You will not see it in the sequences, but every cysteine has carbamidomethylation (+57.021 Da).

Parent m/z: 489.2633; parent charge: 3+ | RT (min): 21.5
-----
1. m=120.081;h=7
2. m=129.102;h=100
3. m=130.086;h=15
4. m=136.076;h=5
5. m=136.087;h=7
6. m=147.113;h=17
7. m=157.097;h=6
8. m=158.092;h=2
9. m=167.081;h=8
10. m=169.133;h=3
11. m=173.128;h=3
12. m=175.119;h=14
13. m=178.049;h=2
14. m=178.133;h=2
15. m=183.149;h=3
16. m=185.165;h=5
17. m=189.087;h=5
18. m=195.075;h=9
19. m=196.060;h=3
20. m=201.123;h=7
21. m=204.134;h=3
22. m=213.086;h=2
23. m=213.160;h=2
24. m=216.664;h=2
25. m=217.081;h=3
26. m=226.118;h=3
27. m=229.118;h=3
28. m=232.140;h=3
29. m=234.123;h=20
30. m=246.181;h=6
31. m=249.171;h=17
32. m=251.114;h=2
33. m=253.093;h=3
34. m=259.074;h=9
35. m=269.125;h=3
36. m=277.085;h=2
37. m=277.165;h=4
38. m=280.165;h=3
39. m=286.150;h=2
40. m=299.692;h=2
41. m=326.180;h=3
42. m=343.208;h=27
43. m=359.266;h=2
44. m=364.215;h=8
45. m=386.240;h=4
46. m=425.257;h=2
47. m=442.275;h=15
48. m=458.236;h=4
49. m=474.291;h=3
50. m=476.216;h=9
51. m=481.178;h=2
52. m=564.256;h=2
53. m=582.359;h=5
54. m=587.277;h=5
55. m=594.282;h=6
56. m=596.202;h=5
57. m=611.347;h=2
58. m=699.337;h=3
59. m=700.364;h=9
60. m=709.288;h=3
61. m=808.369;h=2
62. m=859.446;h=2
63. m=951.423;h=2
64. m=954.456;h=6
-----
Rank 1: GVGGLKDNNHDLVK (0.99)
Chemical formula: C62H104N20O21; Calculated mass: 1464.7685 Da; Mass error: -0.3 ppm; Matched intensity: 35%; Cleavage: one end was not made by the enzyme; Stretches of unproven order: G1-V2, G3-K6, D7-N9
Peak assignments: a2 129.102, y1-NH3 130.086, y1 147.113, b2 157.097, y2 246.181, y3 359.266, y4 474.291, internal DNNH 481.178, y5 611.347, y8 954.456

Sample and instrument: Organisms in this study: Candida albicans and Proteus mirabilis HI4320. The sample: strain: HI4320; medium: KBM cell culture medium; treatment: none (unconditioned medium); time: 5 h. The proteins were cleaved with trypsin. Measured on Q Exactive HF.